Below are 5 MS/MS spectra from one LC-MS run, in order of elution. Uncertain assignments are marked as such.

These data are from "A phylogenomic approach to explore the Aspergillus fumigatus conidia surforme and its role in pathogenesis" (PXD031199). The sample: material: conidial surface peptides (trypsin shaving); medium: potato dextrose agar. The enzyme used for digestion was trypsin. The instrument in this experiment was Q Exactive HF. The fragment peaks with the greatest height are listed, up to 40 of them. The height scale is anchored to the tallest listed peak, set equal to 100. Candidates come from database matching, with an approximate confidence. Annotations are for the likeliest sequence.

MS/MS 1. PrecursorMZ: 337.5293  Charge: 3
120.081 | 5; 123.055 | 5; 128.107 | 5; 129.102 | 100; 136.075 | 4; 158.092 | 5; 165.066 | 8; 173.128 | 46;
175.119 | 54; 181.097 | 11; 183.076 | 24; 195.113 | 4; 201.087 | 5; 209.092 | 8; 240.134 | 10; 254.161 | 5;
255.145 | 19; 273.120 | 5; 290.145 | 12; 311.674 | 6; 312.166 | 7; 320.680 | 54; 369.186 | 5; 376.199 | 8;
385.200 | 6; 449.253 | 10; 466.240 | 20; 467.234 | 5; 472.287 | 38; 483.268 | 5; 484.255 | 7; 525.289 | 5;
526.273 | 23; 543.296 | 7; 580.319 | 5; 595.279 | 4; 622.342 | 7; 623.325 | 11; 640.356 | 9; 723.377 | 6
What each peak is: 175.119 is y1, 484.255 is y4, 640.356 is y5, 320.680 is y5^2, 449.253 is y7^2, 158.092 is y1-NH3, 254.161 is y2-H2O, 255.145 is y2-NH3, 466.240 is y4-H2O, 467.234 is y4-NH3, 622.342 is y5-H2O, 623.325 is y5-NH3, 311.674 is y5-H2O^2, 312.166 is y5-NH3^2, 173.128 is a2, 195.113 is int. PP
Top candidate: LSK(ac)RDPPR, uncertain; or (ac)-LSKRDPPR, outside chance
Precursor neutral mass: 1009.566 Da

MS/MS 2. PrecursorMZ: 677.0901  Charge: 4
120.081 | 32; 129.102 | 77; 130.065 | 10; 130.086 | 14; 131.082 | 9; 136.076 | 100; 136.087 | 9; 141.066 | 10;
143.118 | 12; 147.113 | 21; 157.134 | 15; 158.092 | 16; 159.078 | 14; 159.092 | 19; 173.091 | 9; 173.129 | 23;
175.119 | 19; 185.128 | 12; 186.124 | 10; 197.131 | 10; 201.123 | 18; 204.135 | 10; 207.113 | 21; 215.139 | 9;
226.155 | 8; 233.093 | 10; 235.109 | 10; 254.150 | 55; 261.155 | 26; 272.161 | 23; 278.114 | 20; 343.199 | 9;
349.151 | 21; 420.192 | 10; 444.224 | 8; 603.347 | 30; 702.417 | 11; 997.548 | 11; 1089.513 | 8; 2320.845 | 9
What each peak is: 147.113 is y1, 204.135 is y2, 261.155 is y3, 131.082 is y3^2, 603.347 is y7, 702.417 is y8, 997.548 is y11, 159.078 is b2, 272.161 is b3, 343.199 is b4, 129.102 is y1-H2O, 130.086 is y1-NH3, 186.124 is y2-H2O, 141.066 is b2-H2O, 254.150 is b3-H2O, 157.134 is int. LA-CO, 173.129 is int. SL-CO, 185.128 is int. LA, 197.131 is int. TI-H2O, 201.123 is int. SL, 207.113 is int. AY-CO, 215.139 is int. TI, 235.109 is int. AY, 278.114 is int. YN, 349.151 is int. AYN, 420.192 is int. AYNA, 136.076 is Y immonium
Top candidate: ASLAYNAAGGSHVDSIGHGTHVAGTIGGK, probable
PTMs: none; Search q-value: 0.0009; Precursor neutral mass: 2704.331 Da; Order taken from the database: A1-S2, Y5-H18, G19-H21, A23-I26

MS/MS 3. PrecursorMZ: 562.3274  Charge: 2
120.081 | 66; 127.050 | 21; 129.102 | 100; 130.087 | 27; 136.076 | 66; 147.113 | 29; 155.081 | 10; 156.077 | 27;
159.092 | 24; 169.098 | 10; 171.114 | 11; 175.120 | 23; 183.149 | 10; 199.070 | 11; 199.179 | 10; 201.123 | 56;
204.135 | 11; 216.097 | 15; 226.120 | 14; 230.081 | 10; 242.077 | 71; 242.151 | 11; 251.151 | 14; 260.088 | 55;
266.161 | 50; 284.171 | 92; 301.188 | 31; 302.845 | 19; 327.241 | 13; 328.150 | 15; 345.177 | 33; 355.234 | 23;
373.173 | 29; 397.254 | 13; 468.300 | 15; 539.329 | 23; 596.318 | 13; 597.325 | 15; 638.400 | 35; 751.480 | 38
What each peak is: 147.113 is y1, 284.171 is y2, 397.254 is y3, 468.300 is y4, 751.480 is y7, 260.088 is b3, 373.173 is b4, 129.102 is y1-H2O, 130.087 is y1-NH3, 266.161 is y2-H2O, 242.077 is b3-H2O, 345.177 is a4, 355.234 is int. AVLA
Top candidate: DGSLAVLALHK, probable
PTMs: none; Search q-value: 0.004; Precursor neutral mass: 1122.640 Da; Order taken from the database: D1-S3, A5-L7

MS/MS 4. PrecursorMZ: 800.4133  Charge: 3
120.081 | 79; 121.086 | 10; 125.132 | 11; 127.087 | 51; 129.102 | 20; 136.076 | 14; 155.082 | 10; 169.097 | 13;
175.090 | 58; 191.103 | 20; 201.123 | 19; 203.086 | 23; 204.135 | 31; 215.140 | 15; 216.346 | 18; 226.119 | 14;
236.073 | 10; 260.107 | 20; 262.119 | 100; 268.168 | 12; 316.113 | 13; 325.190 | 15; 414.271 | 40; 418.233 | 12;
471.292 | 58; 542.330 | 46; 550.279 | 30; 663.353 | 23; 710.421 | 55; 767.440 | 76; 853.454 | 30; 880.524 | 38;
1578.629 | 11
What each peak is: 204.135 is y2, 414.271 is y4, 471.292 is y5, 542.330 is y6, 710.421 is y8, 767.440 is y9, 880.524 is y10, 203.086 is b2, 260.107 is b3, 129.102 is y1-H2O, 175.090 is a2, 127.087 is int. GP-CO, 155.082 is int. GP, 169.097 is int. PA, 226.119 is int. GPA, 262.119 is int. FN, 268.168 is int. LGP, 316.113 is int. GEE, 325.190 is int. GPLG, 120.081 is F immonium, 121.086 is F immonium+i
Top candidate: AMGEEFNDKGVDILLGPAAGPLGK, probable
PTMs: none; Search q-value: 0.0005; Precursor neutral mass: 2398.218 Da; Order taken from the database: A1-M2, E4-L14, P17-A18, P21-L22, G23-K24

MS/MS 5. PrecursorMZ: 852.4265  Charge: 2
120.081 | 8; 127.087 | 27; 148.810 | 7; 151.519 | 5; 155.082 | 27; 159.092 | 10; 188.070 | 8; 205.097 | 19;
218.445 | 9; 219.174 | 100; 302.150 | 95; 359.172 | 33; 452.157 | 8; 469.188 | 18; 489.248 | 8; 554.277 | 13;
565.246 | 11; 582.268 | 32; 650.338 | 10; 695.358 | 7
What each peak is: no assignments
Top candidate: unknown
Precursor neutral mass: 1702.838 Da